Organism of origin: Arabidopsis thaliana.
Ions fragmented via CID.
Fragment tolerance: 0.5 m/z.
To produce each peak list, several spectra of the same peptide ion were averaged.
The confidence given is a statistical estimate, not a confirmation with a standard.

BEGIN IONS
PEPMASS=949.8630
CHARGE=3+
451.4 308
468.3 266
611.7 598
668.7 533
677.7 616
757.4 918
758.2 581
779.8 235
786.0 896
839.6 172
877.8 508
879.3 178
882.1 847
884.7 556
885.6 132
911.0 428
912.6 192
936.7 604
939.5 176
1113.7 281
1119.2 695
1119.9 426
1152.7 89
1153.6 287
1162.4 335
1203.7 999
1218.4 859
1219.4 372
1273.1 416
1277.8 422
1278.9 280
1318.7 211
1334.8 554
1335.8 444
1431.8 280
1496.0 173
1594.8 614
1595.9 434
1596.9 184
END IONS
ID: [iTRAQ8plex]-K[iTRAQ8plex]TDTVSLC[Carbamidomethyl]GPVIDEIVVSHVA
Confidence in the match: very likely
Chemical formula: C111[13C]14H211N31[15N]2O39S; Matched intensity: 37%
Fragment assignments:
mz,ion
468.3,b3-H2O^2+
677.7,b7^2+
757.4,b8^2+
786.0,b9^2+
1119.2,b15^2+
1153.6,b5
1218.4,b17^2+
1277.8,y12
1278.9,y12 13C
1334.8,y13
1335.8,y13 13C
1496.0,b8-H2O